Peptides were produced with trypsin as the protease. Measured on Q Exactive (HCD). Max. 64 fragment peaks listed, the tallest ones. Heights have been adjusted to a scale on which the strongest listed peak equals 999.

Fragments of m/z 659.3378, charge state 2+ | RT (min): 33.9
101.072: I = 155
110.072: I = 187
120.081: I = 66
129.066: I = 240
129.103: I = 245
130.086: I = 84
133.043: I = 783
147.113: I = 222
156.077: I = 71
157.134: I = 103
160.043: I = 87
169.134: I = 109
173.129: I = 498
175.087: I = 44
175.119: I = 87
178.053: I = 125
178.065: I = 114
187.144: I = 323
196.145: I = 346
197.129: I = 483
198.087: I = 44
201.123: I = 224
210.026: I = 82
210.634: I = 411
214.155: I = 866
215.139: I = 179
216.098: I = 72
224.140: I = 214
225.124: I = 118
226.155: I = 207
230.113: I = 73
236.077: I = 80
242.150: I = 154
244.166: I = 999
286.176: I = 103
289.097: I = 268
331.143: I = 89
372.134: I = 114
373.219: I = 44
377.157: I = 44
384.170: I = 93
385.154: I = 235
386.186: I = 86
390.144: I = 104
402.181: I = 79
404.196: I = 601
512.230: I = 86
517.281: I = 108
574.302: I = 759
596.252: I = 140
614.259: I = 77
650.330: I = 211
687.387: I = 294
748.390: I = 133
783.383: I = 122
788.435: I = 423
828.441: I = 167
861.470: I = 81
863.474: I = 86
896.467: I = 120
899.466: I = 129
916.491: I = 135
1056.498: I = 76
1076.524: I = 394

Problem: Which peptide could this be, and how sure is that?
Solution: QIC(+57.02)QTIGLC(+57.02)PK
Match confidence: very high, 99%

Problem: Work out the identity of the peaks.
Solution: 147.113 -> y(1) | 244.166 -> y(2) | 404.196 -> y(3) | 517.281 -> y(4) | 574.302 -> y(5) | 687.387 -> y(6) | 788.435 -> y(7) | 916.491 -> y(8) | 1076.524 -> y(9) | 242.150 -> b(2) | 402.181 -> b(3) | 129.103 -> y(1)-H2O | 130.086 -> y(1)-NH3 | 226.155 -> y(2)-H2O | 386.186 -> y(3)-H2O | 899.466 -> y(8)-NH3 | 224.140 -> b(2)-H2O | 225.124 -> b(2)-NH3 | 384.170 -> b(3)-H2O | 385.154 -> b(3)-NH3 | 512.230 -> b(4)-H2O | 614.259 -> b(5)-NH3 | 783.383 -> b(7)-H2O | 896.467 -> b(8)-H2O | 1056.498 -> b(9)-H2O | 101.072 -> a(1) | 214.155 -> a(2) | 650.330 -> prec-H2O++ | 187.144 -> internal TI-CO | 197.129 -> internal TI-H2O | 215.139 -> internal TI | 230.113 -> internal QT | 289.097 -> internal C(+57.02)Q | 331.143 -> internal GLC(+57.02) | 372.134 -> internal C(+57.02)QT-H2O | 390.144 -> internal C(+57.02)QT | 133.043 -> immonium C(cam)

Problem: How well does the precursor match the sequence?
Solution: The error is +2.3 ppm relative to the theoretical m/z of 659.3363.